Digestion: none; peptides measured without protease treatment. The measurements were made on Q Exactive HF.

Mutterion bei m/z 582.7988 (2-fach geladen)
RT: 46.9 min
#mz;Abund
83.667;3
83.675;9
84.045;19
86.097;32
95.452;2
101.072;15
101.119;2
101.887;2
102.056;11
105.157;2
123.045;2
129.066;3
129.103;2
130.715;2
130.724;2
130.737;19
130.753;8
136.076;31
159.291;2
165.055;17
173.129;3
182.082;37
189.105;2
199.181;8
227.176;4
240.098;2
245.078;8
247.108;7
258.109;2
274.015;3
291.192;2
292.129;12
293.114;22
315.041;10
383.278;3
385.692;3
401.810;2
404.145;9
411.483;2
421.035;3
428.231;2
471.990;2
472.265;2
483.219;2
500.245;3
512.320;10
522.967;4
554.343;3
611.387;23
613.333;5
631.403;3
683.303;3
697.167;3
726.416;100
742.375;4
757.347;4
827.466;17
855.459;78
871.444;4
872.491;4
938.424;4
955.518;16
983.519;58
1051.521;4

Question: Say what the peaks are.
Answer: 726.416: b6, 855.459: b7, 983.519: b8, 182.082: y1, 86.097: imm L/I, 136.076: imm Y, 611.387: b5, 293.114: y2-NH3, 84.045: imm E-H2O, 827.466: a7, 955.518: a8, 101.072: imm Q, 292.129: y2-H2O, 102.056: imm E, 512.320: b4, 199.181: a2, 245.078: internal DE, 227.176: b2, 938.424: y7, 383.278: b3, 500.245: internal REVD, 428.231: b7++, 240.098: internal EQ-H2O, 258.109: internal EQ

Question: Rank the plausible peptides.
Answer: ILREVDEQY (99%)

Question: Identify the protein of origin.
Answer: Cerebellar degeneration-related protein 2-like (CDR2L, Q86X02), residues 352 to 360.

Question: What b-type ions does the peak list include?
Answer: b2, b3, b4, b5, b6, b7 and b8.

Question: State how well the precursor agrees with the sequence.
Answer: Theoretical m/z = 582.7984, thus error = +0.7 ppm.